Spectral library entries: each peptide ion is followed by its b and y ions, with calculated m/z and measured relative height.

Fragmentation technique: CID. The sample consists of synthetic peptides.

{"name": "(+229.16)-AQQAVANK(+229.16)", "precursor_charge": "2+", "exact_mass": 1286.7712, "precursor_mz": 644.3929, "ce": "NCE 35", "peak_mz": [561.356,628.362,376.276,660.424,727.430,301.207,490.319,731.461,557.324,798.467,859.520,987.578,429.266,912.510,430.264,494.293], "y": [1000,960,720,720,720,680,600,600,480,480,440,400,320,320,240,80], "annotation": ["y3","b4","y1","y4","b5","b1","y2","y5","b3","b6","y6","y7","b2","b7","y6^2","y7^2"]}

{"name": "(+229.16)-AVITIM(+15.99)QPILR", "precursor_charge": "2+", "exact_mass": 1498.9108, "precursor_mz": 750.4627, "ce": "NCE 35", "peak_mz": [727.492,400.276,513.360,1325.806,1100.650,987.566,301.207,614.407,1199.718,1002.586,498.340,773.434,874.527,886.518,626.398,1212.722,288.203,401.287], "y": [1000,750,750,750,688,625,562,500,500,375,250,250,250,250,188,188,125,125], "annotation": ["b5","b2","b3","b10","y9","y8","b1","b4","y10","b7","y4","y6","b6","y7","y5","b9","y2","y3"]}

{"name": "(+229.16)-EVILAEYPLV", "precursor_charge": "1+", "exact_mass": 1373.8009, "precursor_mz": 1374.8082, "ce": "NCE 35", "peak_mz": [1047.592,884.529,755.486,684.449,1257.729,571.365,458.281,1144.645], "y": [1000,530,160,150,150,70,50,40], "annotation": ["b7","b6","b5","b4","b9","b3","b2","b8"]}

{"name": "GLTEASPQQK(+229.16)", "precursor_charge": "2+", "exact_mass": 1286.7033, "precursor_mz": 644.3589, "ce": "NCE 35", "peak_mz": [729.446,816.478,559.272,376.276,887.515,472.240,408.742,508.782,504.334,912.442,444.261,632.393,615.848,272.160,401.203,784.384,1016.557,656.325], "y": [1000,540,490,240,160,130,90,90,70,70,60,50,40,20,20,20,20,10], "annotation": ["y4","y5","b6","y1","y6","b5","y5^2","y7^2","y2","b9","y6^2","y3","y9^2","b3","b4","b8","y7","b7"]}

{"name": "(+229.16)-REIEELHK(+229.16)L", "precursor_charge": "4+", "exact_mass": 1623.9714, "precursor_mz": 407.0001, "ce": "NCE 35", "peak_mz": [370.255,379.547,500.287,443.745,379.224,489.360,313.713,499.298,314.703,258.161,555.840,193.639,434.776,568.817,626.419], "y": [1000,760,730,510,470,330,140,110,50,20,20,10,10,10,10], "annotation": ["y4^2","b7^3","b6^2","b5^2","b4^2","y2","y3^2","y6^2","b3^2","b2^2","y7^2","b1^2","y5^2","b7^2","y3"]}

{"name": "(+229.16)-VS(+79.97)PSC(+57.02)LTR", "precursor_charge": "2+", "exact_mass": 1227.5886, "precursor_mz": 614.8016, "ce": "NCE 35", "peak_mz": [733.366,593.290,496.237,549.281,329.239,389.251,953.436,276.167,900.365,1054.484,175.119,636.313,840.352], "y": [1000,160,150,90,70,30,30,20,20,20,10,10,10], "annotation": ["y6","b3","b2","y4","b1","y3","b6","y2","y7","b7","y1","y5","b5"]}

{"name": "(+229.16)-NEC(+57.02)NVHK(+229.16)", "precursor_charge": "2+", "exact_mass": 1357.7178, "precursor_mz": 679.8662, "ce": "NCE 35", "peak_mz": [376.276,513.335,983.457,846.398,747.329,886.477,473.256,1015.519,612.403,344.213,633.286,726.446,492.232,443.742,508.263], "y": [1000,840,810,710,450,450,420,250,230,210,170,170,60,30,20], "annotation": ["y1","y2","b6","b5","b4","y5","b2","y6","y3","b1","b3","y4","b6^2","y5^2","y6^2"]}

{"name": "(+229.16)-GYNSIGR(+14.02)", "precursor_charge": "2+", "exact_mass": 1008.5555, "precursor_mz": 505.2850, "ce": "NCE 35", "peak_mz": [446.272,821.435,764.414,359.240,651.330,189.135,564.298,450.255,723.378,560.315,287.192,246.156], "y": [1000,350,270,230,210,180,150,100,90,80,70,60], "annotation": ["y4","b6","b5","y3","b4","y1","b3","b2","y6","y5","b1","y2"]}

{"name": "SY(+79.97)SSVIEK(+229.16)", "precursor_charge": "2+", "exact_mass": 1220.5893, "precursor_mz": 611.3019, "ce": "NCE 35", "peak_mz": [505.318,618.402,376.276,717.471,567.786,891.535,331.069,846.328,418.101,804.503,604.201,359.239,446.271,402.755], "y": [1000,990,500,360,230,200,180,170,140,100,50,20,20,10], "annotation": ["y2","y3","y1","y4","y7^2","y6","b2","b7","b3","y5","b5","y4^2","y6^2","y5^2"]}

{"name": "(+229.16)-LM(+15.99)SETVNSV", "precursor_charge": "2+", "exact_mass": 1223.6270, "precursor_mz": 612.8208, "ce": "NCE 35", "peak_mz": [906.480,519.277,1020.523,577.322,807.412,319.161,706.364,490.290,205.118,343.254,418.230,882.387], "y": [1000,462,436,359,333,282,282,205,128,51,51,26], "annotation": ["b6","y5","b7","b3","b5","y3","b4","b2","y2","b1","y4","y8"]}

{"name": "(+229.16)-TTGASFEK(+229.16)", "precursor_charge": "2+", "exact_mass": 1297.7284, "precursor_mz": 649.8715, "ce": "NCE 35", "peak_mz": [376.276,968.525,923.467,867.477,739.419,560.324,331.218,505.318,810.456,489.287,432.266,794.425,370.213,484.766,652.387], "y": [1000,900,820,620,560,550,330,310,280,260,210,200,30,20,20], "annotation": ["y1","y7","b7","y6","y4","b4","b1","y2","y5","b3","b2","b6","y4^2","y7^2","y3"]}